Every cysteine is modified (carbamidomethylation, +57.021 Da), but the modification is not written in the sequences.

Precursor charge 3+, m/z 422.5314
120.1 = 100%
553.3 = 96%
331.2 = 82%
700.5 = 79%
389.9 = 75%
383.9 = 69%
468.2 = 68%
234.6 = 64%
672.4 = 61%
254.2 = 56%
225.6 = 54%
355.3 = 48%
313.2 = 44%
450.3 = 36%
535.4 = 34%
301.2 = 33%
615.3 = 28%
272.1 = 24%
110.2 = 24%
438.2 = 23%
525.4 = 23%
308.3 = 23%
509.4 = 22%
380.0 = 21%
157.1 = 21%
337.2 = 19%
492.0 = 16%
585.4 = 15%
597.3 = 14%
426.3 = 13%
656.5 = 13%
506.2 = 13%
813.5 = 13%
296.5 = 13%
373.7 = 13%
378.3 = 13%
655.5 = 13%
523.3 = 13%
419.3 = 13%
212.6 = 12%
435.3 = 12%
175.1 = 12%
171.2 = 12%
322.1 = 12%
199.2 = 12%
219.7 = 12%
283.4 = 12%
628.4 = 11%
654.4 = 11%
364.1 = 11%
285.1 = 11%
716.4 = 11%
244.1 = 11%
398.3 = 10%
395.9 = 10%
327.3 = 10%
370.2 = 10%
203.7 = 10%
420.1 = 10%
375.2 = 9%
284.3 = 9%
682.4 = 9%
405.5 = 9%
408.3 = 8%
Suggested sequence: RPTPTFHSS(ph)R (80%); RPTPTFHS(ph)SR (20%)
Protein match: Microtubule-actin cross-linking factor 1, isoforms 6/7 (MACF1, O94854)
Residues: 3398-3407
Assignments (best match):
| m/z | ion |
|---|---|
| 175.1 | y1 +R |
| 254.2 | b2 +RP |
| 355.3 | b3 +T |
| 553.3 | b5 +PT |
| 700.5 | b6 +F |
| 419.3 | b7^2 +H |
| 244.1 | y2-H3PO4 |
| 331.2 | y3-H3PO4 |
| 468.2 | y4-H3PO4 |
| 615.3 | y5-H3PO4 |
| 716.4 | y6-H3PO4 |
| 813.5 | y7-H3PO4 |
| 337.2 | b3-H2O |
| 327.3 | a3 |
| 389.9 | prec-H3PO4^3 |
| 110.2 | imm H |
| 120.1 | imm F |

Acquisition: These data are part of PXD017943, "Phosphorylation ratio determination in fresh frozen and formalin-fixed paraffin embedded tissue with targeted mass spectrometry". The biological source of the sample is Homo sapiens. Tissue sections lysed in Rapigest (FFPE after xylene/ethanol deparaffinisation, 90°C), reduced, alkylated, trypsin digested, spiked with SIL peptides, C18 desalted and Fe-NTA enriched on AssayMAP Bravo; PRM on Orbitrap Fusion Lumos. Conditions of this sample: material: formalin-fixed paraffin-embedded brain tissue; clinical group: glioblastoma multiforme. The mass spectrometer was Orbitrap Fusion Lumos. Fragment m/z values are accurate only to about 0.5.